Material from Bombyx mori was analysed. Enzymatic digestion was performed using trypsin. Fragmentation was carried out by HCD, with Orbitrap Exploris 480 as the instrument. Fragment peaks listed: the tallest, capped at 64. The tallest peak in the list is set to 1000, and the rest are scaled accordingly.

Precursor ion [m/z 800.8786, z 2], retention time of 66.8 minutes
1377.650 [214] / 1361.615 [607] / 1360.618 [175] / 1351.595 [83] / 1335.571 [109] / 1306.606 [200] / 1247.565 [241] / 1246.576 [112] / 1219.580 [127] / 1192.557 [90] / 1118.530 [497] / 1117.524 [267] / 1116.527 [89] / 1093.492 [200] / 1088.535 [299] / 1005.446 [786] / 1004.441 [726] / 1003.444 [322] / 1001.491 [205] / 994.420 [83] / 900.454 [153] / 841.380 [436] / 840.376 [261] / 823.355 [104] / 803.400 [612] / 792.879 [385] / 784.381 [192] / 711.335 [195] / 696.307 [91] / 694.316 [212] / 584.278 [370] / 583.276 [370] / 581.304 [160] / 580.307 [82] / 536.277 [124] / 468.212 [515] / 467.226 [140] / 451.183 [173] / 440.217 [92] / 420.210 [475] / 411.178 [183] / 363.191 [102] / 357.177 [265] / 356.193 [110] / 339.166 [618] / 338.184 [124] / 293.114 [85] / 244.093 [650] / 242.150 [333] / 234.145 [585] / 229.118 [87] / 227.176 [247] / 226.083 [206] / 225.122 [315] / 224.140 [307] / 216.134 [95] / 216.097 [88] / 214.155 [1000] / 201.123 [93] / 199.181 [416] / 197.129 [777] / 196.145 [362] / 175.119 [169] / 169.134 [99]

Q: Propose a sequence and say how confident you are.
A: QLNELYEQYGESK (99%)

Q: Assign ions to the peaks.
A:
- a2, 214.155
- y2-H2O, 216.134
- b2-H2O, 224.140
- b2-NH3, 225.122
- y2, 234.145
- b2, 242.150
- b3-H2O, 338.184
- b3-NH3, 339.166
- b3, 356.193
- internal LNE, 357.177
- y3, 363.191
- y4, 420.210
- b4-H2O, 467.226
- b4-NH3, 468.212
- b5-H2O, 580.307
- b5-NH3, 581.304
- y5, 583.276
- y6-NH3, 694.316
- y6, 711.335
- y7-NH3, 823.355
- y7, 840.376
- y8, 1003.444
- y9, 1116.527

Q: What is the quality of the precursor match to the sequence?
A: The calculated m/z comes out at 800.8781, for an error of +0.6 ppm.

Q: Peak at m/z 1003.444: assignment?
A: The ion y8 accounts for m/z 1003.444: the last 8 residues (YEQYGESK), charge 1+.

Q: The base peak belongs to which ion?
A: Peak at m/z 214.155, assigned a2: the first 2 residues (QL), charge 1+, minus CO.